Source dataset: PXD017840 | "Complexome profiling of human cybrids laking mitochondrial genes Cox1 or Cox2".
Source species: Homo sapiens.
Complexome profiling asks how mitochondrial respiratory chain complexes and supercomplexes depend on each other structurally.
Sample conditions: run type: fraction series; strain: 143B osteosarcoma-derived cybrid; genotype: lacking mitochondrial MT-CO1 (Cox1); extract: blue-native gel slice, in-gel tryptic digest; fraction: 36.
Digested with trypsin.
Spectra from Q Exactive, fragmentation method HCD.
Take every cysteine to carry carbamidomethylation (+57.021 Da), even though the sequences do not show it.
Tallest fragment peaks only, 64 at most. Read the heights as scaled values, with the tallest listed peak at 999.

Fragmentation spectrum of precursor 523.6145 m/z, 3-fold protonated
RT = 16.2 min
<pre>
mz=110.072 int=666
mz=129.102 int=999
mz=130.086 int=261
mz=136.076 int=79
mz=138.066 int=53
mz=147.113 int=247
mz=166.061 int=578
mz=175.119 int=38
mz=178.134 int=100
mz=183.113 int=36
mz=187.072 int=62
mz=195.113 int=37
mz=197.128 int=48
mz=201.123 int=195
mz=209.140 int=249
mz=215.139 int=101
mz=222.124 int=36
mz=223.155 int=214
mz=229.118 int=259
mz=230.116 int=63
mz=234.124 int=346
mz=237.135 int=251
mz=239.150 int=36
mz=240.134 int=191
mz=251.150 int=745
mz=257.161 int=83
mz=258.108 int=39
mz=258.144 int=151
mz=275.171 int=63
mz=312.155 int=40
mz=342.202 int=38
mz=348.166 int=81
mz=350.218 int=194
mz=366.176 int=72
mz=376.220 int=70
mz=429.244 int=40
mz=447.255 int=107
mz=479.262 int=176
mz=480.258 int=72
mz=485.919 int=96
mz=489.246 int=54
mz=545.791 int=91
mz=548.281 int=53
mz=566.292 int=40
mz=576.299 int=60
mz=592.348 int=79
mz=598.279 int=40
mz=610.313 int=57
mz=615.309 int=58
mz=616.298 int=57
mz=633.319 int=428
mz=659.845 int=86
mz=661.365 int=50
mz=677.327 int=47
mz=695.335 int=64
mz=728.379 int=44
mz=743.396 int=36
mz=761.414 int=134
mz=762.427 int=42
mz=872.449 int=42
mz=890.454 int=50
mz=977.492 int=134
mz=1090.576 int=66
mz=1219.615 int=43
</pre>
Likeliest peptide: IHVELSEKGEATQK
ID confidence: 0.99
Modifications: none | Elemental formula: C67H113N19O24 | Calculated mass: 1567.8206 Da | Precursor error: +0.7 ppm | Explained intensity: 80% | Backbone bonds with an ion: 13 of 13 | Source protein: Early endosome antigen 1 (EEA1, Q15075) | Protein's organism: Homo sapiens | Residues the ladder does not order: none
Fragment matches:
mz,ion
129.102,y1-H2O
251.150,b2
110.072,imm H
633.319,y6
130.086,y1-NH3
229.118,internal VE
237.135,internal HV
209.140,internal HV-CO
147.113,y1
223.155,a2
201.123,internal LS
350.218,b3
240.134,b4++
479.262,b4
258.144,y2-NH3
761.414,y7
977.492,y9
447.255,y4
485.919,y13+++
545.791,y10++
659.845,y12++
257.161,y2-H2O
348.166,internal HVE-H2O
592.348,b5
366.176,internal HVE
376.220,y3
1090.576,y10
230.116,internal TQ
275.171,y2
187.072,internal GE
576.299,y5
615.309,y6-H2O
610.313,y11++
616.298,y6-NH3
489.246,y9++
661.365,b6-H2O
890.454,y8
728.379,y13++
1219.615,y11
872.449,y8-H2O
429.244,y4-H2O
258.108,internal GEA
342.202,internal VEL
743.396,y7-H2O
183.113,internal LS-H2O